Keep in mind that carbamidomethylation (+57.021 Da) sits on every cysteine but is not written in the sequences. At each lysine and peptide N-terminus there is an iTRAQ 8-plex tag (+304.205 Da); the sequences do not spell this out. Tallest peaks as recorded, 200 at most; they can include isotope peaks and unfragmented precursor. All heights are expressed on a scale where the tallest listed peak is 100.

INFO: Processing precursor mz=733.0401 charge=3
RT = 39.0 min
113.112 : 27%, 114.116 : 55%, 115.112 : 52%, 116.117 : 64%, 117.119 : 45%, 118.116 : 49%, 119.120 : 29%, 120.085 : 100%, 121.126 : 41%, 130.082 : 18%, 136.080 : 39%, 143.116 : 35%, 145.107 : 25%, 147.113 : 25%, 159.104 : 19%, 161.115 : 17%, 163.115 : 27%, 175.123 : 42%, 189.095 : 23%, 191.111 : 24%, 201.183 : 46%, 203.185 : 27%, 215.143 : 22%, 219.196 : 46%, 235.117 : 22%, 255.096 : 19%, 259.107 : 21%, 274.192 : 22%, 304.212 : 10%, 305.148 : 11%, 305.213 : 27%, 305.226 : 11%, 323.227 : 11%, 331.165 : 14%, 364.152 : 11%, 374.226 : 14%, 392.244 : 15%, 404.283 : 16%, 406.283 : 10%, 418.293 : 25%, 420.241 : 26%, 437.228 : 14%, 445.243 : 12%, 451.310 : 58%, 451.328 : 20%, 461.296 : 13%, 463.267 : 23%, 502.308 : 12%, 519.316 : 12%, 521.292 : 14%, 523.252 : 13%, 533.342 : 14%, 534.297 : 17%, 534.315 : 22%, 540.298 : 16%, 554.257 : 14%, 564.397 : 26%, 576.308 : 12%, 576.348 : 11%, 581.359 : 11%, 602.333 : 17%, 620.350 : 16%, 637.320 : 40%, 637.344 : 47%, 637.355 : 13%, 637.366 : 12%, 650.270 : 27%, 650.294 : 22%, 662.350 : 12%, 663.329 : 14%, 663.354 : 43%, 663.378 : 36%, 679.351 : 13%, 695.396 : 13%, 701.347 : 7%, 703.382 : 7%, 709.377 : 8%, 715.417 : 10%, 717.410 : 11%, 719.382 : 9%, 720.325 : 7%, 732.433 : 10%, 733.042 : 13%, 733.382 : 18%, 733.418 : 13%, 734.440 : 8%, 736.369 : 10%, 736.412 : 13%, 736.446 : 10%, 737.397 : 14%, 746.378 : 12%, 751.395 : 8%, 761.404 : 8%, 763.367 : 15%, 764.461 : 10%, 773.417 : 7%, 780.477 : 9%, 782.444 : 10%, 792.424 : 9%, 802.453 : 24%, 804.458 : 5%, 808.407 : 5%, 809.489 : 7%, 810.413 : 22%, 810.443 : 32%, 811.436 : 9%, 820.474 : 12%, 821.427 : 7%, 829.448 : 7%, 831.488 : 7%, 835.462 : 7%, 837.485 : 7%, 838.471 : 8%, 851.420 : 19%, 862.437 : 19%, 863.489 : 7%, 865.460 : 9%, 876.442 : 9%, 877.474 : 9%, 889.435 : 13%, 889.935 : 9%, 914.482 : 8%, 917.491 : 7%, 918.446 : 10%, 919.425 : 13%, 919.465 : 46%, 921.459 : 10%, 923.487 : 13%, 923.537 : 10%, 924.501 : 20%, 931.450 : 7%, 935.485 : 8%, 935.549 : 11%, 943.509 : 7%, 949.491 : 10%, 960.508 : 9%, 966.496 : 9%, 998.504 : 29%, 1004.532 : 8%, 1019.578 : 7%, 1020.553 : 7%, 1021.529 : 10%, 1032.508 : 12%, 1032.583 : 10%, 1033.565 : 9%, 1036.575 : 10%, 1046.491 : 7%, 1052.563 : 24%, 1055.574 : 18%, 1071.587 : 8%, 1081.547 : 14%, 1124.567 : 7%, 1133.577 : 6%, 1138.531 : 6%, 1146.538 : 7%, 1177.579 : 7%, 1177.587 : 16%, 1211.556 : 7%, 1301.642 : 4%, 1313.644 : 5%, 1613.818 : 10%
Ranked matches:
  SAAEFLEM[Oxidation]FDVPHEVR (confidence 99%)
Calculated monoisotopic mass: 2196.0828 Da
Intensity explained: 27%
Cleavages seen: 12 of 15
Measured neutral mass: 2196.098 Da
Order not fixed by the main ion series: L6-E7, H13-E14
Annotation:
113.112 reporter
114.116 reporter
115.112 reporter
116.117 reporter
117.119 reporter
118.116 reporter
119.120 reporter
175.123 y1
274.192 y2
305.213 intact tag
392.244 b1
523.252 y4-NH3
534.315 b3
540.298 y4
637.344 y5
663.354 b4
719.382 y6-NH3
733.042 parent^3
733.382 parent^3 iso1
736.412 y6
792.424 b5-H2O
810.443 b5
851.420 y7
998.504 y8
1052.563 b7
1081.547 y9-CH4SO

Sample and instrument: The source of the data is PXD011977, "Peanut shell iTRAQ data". Sample from Arachis hypogaea. Conditions of this sample: run type: fraction series; material: shell; extract: high-pH reversed-phase peptide fraction; itraq channels: mixed treatment conditions. Proteolytic enzyme: trypsin. Instrument | TripleTOF 5600.